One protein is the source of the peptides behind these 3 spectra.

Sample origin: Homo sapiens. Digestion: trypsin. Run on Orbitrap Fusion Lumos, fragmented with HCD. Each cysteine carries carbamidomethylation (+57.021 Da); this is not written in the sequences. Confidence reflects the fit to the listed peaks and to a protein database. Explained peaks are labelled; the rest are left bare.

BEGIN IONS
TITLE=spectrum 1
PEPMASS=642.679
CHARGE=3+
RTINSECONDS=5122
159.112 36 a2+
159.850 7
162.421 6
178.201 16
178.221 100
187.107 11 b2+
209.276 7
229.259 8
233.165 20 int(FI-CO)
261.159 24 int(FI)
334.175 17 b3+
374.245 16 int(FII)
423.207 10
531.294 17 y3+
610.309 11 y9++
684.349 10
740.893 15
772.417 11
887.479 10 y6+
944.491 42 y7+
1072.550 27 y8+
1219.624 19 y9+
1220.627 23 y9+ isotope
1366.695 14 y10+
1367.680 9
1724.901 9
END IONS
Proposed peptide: SVFIIFFQGDQLK(+114.04)NR
P(correct): 0.99

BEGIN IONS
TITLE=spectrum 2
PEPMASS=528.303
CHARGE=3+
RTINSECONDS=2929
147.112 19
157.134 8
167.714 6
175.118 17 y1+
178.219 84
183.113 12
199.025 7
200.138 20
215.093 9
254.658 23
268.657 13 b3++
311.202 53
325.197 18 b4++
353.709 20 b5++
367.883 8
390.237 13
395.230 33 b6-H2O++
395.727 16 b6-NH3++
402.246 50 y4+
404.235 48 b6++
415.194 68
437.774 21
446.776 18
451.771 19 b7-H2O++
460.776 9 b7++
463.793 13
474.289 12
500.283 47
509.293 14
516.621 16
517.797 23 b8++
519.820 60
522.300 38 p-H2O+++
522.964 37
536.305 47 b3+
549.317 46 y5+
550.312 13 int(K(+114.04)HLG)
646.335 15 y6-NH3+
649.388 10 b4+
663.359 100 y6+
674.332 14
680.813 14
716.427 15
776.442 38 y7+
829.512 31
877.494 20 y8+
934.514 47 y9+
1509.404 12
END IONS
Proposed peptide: RK(+114.04)HLGTLNFGGIR
P(correct): 0.99

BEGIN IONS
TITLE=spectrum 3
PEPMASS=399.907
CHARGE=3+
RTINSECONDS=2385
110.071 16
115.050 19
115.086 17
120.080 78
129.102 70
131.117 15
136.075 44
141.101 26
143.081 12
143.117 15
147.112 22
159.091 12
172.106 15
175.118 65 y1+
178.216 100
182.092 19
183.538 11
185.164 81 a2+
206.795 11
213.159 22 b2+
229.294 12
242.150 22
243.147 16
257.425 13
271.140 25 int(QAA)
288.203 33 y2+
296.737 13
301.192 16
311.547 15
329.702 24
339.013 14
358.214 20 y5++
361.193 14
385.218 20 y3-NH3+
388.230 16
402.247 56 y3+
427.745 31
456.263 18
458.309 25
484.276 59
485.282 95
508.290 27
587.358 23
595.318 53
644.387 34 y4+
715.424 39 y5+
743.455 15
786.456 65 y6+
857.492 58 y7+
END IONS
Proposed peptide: VLQAAAK(+114.04)NIR
P(correct): 0.99

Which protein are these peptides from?
V-type proton ATPase 116 kDa subunit a 1 (ATP6V0A1, Q93050).

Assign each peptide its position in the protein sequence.
SVFIIFFQGDQLKNR (218-232), VLQAAAKNIR (282-291), RKHLGTLNFGGIR (665-677).

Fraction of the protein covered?
covered=38; length=837 residues; coverage=5%